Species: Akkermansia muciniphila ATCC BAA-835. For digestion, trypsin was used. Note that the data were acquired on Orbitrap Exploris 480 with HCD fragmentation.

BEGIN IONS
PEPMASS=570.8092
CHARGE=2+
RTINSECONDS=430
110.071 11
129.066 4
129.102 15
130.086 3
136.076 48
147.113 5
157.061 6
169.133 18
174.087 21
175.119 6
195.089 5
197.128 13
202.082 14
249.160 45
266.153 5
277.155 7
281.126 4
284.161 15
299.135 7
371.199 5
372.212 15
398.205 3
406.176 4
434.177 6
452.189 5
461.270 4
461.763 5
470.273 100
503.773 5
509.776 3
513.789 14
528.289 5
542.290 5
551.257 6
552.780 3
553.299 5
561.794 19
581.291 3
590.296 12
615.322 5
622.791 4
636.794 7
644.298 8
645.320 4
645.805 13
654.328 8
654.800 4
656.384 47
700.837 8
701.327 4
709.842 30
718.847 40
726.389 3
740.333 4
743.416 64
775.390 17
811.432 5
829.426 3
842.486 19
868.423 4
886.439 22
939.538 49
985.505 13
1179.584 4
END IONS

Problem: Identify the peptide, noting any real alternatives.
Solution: NSPVSPQQRK (prob. 99%)

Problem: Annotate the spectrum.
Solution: [(470.27, "y8^2+"), (743.42, "y6"), (939.54, "y8"), (656.38, "y5"), (174.09, "a2"), (842.49, "y7"), (169.13, "internal PV-CO"), (284.16, "internal SPV"), (129.10, "y1-H2O"), (372.21, "y6^2+"), (513.79, "y9^2+"), (202.08, "b2"), (197.13, "internal PV"), (299.14, "b3"), (266.15, "internal SPV-H2O"), (147.11, "y1"), (461.76, "y8-NH3^2+"), (461.27, "y8-H2O^2+"), (281.13, "b3-H2O"), (398.21, "b4"), (726.39, "y6-NH3"), (130.09, "y1-NH3")]
Another precursor seems to contribute: YIEQGHVGGKGSESHK, 3+, precursor 571.62. Ions: b2 277.16, y6 644.30, y9 886.44, y10 985.51, y12 1179.58